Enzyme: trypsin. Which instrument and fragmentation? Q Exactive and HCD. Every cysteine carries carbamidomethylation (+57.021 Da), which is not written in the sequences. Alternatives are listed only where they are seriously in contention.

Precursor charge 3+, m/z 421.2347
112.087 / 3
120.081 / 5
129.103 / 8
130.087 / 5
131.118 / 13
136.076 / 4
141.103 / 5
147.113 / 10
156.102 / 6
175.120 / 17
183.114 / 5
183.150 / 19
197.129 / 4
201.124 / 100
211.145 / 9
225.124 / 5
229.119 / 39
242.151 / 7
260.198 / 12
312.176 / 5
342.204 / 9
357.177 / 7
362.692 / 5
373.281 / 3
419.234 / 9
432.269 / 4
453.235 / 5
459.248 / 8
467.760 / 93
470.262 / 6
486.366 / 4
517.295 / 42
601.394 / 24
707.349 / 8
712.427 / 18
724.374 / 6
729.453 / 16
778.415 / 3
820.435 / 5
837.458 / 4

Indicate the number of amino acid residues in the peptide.
Peptide length = 10 residues.

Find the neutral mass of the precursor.
The calculation (m/z − 1.00728) × 3 returns 1260.682 Da.

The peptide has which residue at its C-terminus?
Arginine, R.

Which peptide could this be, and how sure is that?
DIVPLYETRR (0.99)

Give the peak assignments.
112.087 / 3 [immonium R-NH3]
120.081 / 5 [none]
129.103 / 8 [none]
130.087 / 5 [none]
131.118 / 13 [none]
136.076 / 4 [immonium Y]
141.103 / 5 [none]
147.113 / 10 [none]
156.102 / 6 [none]
175.120 / 17 [y1]
183.114 / 5 [none]
183.150 / 19 [int PL-CO]
197.129 / 4 [int VP]
201.124 / 100 [a2]
211.145 / 9 [int PL]
225.124 / 5 [none]
229.119 / 39 [b2]
242.151 / 7 [none]
260.198 / 12 [none]
312.176 / 5 [y7(3+)]
342.204 / 9 [none]
357.177 / 7 [none]
362.692 / 5 [y5(2+)]
373.281 / 3 [none]
419.234 / 9 [y6(2+)]
432.269 / 4 [y3]
453.235 / 5 [none]
459.248 / 8 [y7-NH3(2+)]
467.760 / 93 [y7(2+)]
470.262 / 6 [none]
486.366 / 4 [none]
517.295 / 42 [y8(2+)]
601.394 / 24 [none]
707.349 / 8 [y5-NH3]
712.427 / 18 [none]
724.374 / 6 [y5]
729.453 / 16 [none]
778.415 / 3 [none]
820.435 / 5 [y6-NH3]
837.458 / 4 [y6]
Looks chimeric with: LQDLIIK/2 at m/z 421.77, with y1 at 147.113 | b2 at 242.151 | y2 at 260.198 | b3 at 357.177 | y3 at 373.281 | b4 at 470.262 | y4 at 486.366 | y5 at 601.394 | y6 at 729.453